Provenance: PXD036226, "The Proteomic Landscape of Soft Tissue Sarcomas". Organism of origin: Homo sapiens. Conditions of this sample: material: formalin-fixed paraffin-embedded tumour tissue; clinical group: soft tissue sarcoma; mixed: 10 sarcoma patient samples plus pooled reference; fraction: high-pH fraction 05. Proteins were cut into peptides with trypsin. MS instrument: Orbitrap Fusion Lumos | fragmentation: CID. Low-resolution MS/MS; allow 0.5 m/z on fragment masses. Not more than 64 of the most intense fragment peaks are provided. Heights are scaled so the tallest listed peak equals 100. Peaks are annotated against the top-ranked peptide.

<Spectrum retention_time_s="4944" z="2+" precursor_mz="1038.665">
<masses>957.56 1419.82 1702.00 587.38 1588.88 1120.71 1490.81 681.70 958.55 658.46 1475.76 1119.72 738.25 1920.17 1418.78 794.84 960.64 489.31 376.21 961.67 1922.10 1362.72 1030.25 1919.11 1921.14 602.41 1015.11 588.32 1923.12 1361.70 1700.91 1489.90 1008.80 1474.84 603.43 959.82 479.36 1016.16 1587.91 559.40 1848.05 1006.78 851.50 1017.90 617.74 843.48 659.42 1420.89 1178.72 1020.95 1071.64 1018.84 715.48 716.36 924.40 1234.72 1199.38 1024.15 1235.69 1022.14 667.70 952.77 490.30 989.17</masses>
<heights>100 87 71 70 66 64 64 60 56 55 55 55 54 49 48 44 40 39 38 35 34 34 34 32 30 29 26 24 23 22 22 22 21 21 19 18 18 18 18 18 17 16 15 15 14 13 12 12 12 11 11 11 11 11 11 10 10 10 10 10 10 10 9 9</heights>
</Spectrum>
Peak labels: y1 at 376.21 | y2 at 489.31 | y2+i at 490.30 | a1 at 559.40 | b1 at 587.38 | b1+i at 588.32 | y3 at 602.41 | b2 at 658.46 | b2+i at 659.42 | y4 at 715.48 | y5 at 843.48 | b5 at 957.56 | b5+i at 958.55 | y6 at 1006.78 | y7 at 1119.72 | y8 at 1234.72 | b8 at 1361.70 | y10 at 1418.78 | b9 at 1474.84 | y11 at 1489.90 | b10 at 1587.91 | b11 at 1700.91
Peptide matches:
* (+229.16)-K(+229.16)APSDLYQIILK(+229.16) - very high, 99%
Theoretical neutral mass: 2075.2963 Da
Intensity explained: 37%
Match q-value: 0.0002
Organism: Homo sapiens